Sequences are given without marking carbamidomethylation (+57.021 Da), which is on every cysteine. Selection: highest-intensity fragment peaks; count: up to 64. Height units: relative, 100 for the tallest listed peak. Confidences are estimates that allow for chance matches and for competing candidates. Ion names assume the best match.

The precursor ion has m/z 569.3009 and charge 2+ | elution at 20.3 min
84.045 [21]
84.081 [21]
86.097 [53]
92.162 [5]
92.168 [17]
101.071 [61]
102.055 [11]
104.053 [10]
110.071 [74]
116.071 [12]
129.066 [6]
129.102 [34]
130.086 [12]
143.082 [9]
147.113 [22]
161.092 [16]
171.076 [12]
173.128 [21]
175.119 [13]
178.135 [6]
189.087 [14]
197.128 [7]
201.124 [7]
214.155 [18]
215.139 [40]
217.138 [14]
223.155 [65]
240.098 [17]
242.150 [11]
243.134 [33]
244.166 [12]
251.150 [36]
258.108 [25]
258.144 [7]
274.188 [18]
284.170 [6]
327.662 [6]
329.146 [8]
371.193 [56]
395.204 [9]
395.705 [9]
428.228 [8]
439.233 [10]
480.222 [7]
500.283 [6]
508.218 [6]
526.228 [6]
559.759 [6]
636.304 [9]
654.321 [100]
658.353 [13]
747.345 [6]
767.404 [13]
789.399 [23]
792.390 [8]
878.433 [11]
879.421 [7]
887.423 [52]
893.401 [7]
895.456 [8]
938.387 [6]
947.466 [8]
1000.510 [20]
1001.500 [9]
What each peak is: 84.045 -> E-18 immonium | 84.081 -> K-17 immonium | 86.097 -> L/I immonium | 101.071 -> Q immonium | 102.055 -> E immonium | 110.071 -> H immonium | 129.102 -> y1-18 | 130.086 -> y1-17 | 147.113 -> y1 | 215.139 -> a2 | 243.134 -> b2 | 284.170 -> y2 | 327.662 -> y6^2+ | 371.193 -> b3 | 428.228 -> y4 | 439.233 -> y8-18^2+ | 508.218 -> PEGSH internal | 636.304 -> y6-18 | 654.321 -> y6 | 767.404 -> b7 | 878.433 -> y8-17 | 895.456 -> y8
Interpretation: LEQIPEGSHK 0.99
PTMs: none; Error: +4.1 ppm; Matched intensity: 51%; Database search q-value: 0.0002; Precursor neutral mass: 1136.587 Da
Looks chimeric with: HINDSAPEVR (2+, m/z 569.29): 175.119 -> y1 | 251.150 -> b2 | 274.188 -> y2 | 480.222 -> b4 | 500.283 -> y4 | 658.353 -> y6 | 887.423 -> y8 | 1000.510 -> y9

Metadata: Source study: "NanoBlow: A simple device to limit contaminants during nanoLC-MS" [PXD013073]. The sample derives from Mus musculus. Sample details: material: brain tryptic digest; dose: 100 ng peptide injected. Protein digestion was performed with trypsin. Spectra from Q Exactive, fragmentation method HCD.